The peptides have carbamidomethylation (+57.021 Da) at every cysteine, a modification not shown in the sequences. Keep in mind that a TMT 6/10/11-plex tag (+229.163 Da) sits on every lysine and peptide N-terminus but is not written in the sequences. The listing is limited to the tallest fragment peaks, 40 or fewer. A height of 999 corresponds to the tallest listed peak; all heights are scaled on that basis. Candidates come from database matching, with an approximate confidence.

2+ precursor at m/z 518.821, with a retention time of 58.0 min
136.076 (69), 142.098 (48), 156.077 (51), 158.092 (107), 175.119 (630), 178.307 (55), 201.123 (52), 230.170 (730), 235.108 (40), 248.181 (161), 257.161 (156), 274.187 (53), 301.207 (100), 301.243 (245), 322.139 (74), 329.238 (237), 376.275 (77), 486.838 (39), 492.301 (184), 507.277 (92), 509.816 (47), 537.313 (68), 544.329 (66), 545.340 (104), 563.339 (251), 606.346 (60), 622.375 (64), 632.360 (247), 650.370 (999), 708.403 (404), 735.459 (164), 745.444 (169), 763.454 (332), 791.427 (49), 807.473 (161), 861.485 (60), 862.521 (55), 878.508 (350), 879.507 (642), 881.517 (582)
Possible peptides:
* VYASIVR (confidence 99%)
Elemental formula: C45[13C]4H82N11[15N]O12; Intensity explained: 67%; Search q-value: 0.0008; Protein: Lactase/phlorizin hydrolase (Lct, F8VPT3); Species: Mus musculus; Neutral mass: 1035.627 Da; Stretches of unproven order: none
Peak assignments: y1 at 175.119, y2 at 274.187, y5 at 545.340, y6 at 708.403, b1 at 329.238, b2 at 492.301, b3 at 563.339, b4 at 650.370, b5 at 763.454, b6 at 862.521, y1-NH3 at 158.092, y2-NH3 at 257.161, b4-H2O at 632.360, b5-H2O at 745.444, a1 at 301.243, a4 at 622.375, a5 at 735.459, p-H2O++ at 509.816, SI internal at 201.123, YA internal at 235.108, YAS internal at 322.139, imm. Y at 136.076, whole tag at 230.170

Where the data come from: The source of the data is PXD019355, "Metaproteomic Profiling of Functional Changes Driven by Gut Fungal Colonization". Derived from Mus musculus. Recorded for this sample: material: jejunal tissue. Digested with trypsin. Mass spectrometer: Orbitrap Fusion Lumos. Fragmentation method: HCD.